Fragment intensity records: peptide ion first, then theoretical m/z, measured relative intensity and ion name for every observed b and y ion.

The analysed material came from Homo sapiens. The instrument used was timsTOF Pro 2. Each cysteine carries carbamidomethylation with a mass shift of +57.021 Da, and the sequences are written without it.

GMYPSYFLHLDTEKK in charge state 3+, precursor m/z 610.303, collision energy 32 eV
505.298(31%) "y4"
565.814(52%) "y9^2+"
620.325(39%) "y5"
647.346(100%) "y10^2+"
690.862(48%) "y11^2+"
733.409(4%) "y6"
739.388(68%) "y12^2+"
820.920(31%) "y13^2+"
870.468(63%) "y7"
983.552(22%) "y8"
1130.620(25%) "y9"
1293.684(9%) "y10"

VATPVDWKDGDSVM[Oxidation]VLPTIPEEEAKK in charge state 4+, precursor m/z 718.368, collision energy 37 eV
369.213(71%) "b4"
415.716(54%) "y7^2+"
571.309(100%) "y10^2+"
583.309(64%) "b6"
592.783(83%) "b11^2+"
604.330(36%) "y5"
636.299(61%) "b12^2+"
733.373(40%) "y6"
750.903(57%) "y13^2+"
759.351(57%) "b14^2+"
769.388(70%) "b7"
808.885(56%) "b15^2+"
830.425(40%) "y7"
865.427(44%) "b16^2+"
897.483(46%) "b8"
943.509(37%) "y8"
1044.557(14%) "y9"
1141.610(39%) "y10"
1254.694(25%) "y11"
1271.590(49%) "b12"
1362.676(16%) "b25^2+"
1500.798(13%) "y13"

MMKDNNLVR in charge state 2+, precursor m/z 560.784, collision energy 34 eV
263.088(30%) "b2"
501.314(32%) "y4"
506.210(21%) "b4"
615.357(61%) "y5"
730.384(100%) "y6"
858.479(98%) "y7"
946.448(5%) "b8"
989.520(11%) "y8"

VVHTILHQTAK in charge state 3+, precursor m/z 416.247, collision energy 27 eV
447.256(66%) "y4"
524.799(82%) "y9^2+"
550.335(58%) "b5"
584.315(100%) "y5"
663.419(58%) "b6"
911.531(89%) "y8"